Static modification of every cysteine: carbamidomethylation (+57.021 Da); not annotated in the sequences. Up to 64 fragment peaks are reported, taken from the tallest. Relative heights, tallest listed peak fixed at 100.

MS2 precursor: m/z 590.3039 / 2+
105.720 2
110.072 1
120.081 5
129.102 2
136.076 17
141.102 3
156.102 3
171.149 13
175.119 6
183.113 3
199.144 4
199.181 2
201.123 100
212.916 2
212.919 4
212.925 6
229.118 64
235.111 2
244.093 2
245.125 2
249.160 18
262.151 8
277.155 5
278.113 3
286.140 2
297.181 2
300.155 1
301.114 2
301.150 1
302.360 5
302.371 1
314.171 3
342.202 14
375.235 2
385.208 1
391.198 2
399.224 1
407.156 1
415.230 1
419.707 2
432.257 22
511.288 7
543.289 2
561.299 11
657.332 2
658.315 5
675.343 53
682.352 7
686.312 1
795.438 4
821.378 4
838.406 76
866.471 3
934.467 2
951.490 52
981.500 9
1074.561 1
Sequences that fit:
1) DILYNEGISR	99%
Modifications: none; Calculated monoisotopic mass: 1178.5932 Da; Matched intensity: 82%; Cleavages seen: 8 of 9; Protein match: Protein RecA (recA, Q05358); Protein positions: 261-270; Species: Legionella pneumophila; Observed mass: 1178.593 Da
Ions assigned: a2 at 201.123 | y7 at 838.406 | b2 at 229.118 | y6 at 675.343 | y8 at 951.490 | y4 at 432.257 | int LY-CO at 249.160 | immonium Y at 136.076 | b3 at 342.202 | y5 at 561.299 | y2 at 262.151 | y1 at 175.119 | int LY at 277.155 | y6-NH3 at 658.315 | y7-NH3 at 821.378 | int YN at 278.113 | y6-H2O at 657.332 | int NEG at 301.114 | int LYN at 391.198 | y7²⁺ at 419.707 | int NE at 244.093 | y8-NH3 at 934.467 | y3 at 375.235 | y5-H2O at 543.289 | y2-NH3 at 245.125 | int EGI at 300.155 | y4-NH3 at 415.230 | int YNE at 407.156

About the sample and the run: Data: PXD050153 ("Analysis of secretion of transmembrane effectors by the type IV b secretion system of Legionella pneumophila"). Organism of origin: Legionella pneumophila. Cleaved with trypsin. The instrument was Q Exactive, and the fragmentation method was HCD.